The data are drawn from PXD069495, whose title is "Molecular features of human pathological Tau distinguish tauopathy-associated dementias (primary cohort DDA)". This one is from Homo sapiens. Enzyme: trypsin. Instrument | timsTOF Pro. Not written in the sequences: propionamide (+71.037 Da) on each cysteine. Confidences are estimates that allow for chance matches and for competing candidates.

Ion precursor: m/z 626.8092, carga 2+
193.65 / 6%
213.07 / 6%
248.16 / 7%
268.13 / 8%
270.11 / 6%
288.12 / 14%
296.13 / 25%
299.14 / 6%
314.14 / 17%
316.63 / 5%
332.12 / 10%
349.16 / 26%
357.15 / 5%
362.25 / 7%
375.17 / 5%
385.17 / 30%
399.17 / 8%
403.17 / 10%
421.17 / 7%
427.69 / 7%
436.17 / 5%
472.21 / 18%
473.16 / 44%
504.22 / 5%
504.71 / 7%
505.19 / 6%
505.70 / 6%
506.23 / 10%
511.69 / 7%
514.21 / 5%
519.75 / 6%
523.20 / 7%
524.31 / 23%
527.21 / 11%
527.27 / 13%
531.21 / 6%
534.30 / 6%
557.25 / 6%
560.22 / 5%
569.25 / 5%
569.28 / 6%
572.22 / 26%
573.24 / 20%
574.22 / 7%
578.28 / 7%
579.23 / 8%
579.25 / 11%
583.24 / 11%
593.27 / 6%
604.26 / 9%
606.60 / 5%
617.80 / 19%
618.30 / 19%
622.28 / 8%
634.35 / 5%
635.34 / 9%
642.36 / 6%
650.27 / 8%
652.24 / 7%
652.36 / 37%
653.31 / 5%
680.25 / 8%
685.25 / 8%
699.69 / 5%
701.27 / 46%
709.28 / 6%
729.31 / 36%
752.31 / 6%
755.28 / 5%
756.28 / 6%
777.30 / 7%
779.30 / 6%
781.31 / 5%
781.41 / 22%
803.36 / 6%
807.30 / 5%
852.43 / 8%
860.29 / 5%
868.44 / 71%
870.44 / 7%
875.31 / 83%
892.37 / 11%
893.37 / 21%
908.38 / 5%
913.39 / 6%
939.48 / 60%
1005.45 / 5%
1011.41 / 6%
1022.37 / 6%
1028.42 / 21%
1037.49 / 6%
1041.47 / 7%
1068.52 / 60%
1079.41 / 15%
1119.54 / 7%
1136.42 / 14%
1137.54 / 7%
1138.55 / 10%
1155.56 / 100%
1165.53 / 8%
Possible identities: {"PSEASEQYLTK": "confident"}
Elemental formula: C54H85N13O21 | Precursor mass error: +4.4 ppm | Intensity explained: 46% | Backbone bonds with an ion: 9 of 10 | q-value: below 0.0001 | Source protein: Neuronal cell adhesion molecule (NRCAM, Q92823) | Position in protein: 732-742 | Protein's organism: Homo sapiens | Observed mass: 1251.604 Da | Order taken from the database: T10-K11
Ions assigned:
1155.56 → y10
868.44 → y7
1068.52 → y9
939.48 → y8
652.36 → y5
729.31 → b7
385.17 → b4
296.13 → b3-H2O
524.31 → y4
781.41 → y6
618.30 → precursor-NH3²⁺
617.80 → precursor-H2O²⁺
472.21 → b5
314.14 → b3
288.12 → int SEA
583.24 → b6-H2O
892.37 → b8
635.34 → y5-NH3
578.28 → y10²⁺
248.16 → y2
421.17 → int EQY
1137.54 → y10-H2O
569.28 → y10-H2O²⁺
270.11 → int SEA-H2O
1005.45 → b9
634.35 → y5-H2O